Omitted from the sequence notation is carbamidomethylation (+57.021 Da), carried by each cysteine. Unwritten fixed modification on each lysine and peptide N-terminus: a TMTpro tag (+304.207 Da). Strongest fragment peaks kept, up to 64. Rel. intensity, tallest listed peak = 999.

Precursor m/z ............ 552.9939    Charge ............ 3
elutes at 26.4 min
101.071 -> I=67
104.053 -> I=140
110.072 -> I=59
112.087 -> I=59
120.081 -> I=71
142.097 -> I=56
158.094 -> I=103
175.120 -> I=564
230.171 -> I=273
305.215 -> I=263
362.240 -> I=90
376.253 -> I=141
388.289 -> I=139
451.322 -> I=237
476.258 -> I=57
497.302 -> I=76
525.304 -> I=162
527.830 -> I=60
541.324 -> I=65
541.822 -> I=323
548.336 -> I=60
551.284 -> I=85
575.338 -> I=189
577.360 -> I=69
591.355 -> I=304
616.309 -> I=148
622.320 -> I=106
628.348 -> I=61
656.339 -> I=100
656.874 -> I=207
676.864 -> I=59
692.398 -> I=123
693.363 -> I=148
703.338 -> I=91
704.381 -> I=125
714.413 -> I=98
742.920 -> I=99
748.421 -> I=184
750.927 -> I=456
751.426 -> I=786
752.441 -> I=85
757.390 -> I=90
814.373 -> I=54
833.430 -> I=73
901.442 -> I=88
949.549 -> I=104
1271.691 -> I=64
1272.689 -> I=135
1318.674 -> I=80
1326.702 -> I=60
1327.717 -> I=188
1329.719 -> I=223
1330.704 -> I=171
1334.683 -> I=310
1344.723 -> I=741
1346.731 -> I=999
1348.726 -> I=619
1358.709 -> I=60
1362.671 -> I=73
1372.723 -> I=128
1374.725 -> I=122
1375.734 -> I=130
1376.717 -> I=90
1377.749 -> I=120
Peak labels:
* 104.053 = immonium M
* 112.087 = immonium R-NH3
* 158.094 = y1-NH3
* 175.120 = y1
* 305.215 = whole tag
* 476.258 = y4
* 541.822 = b4 2+
* 575.338 = y5
* 591.355 = b5 2+
* 656.874 = b6 2+
* 692.398 = b7 2+
* 704.381 = y6
* 833.430 = y7
Likeliest peptide: SKEEVMAVR, secure, 99%
Modifications: only the fixed ones
Molecular formula: C59[13C]14H127N15[15N]4O21S
Explained intensity: 22%
Backbone bonds with an ion: 7 of 8
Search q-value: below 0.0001
Protein match: Ecotropic viral integration site 5 like (Evi5l, H3BKQ3)
Residues: 650-658
Species: Mus musculus
Neutral mass: 1655.960 Da
Residues whose order the peaks leave open: S1-K2

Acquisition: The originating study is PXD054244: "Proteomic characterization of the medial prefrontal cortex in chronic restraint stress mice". The sample under study is from Mus musculus. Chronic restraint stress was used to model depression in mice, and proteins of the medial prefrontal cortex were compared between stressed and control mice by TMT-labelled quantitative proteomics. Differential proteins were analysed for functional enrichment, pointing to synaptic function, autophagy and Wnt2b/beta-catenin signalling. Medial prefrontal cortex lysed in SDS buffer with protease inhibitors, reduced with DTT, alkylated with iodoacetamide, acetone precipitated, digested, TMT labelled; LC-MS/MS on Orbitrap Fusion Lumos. Sample details: material: medial prefrontal cortex. Digestion was done with trypsin. Spectra from Orbitrap Fusion Lumos.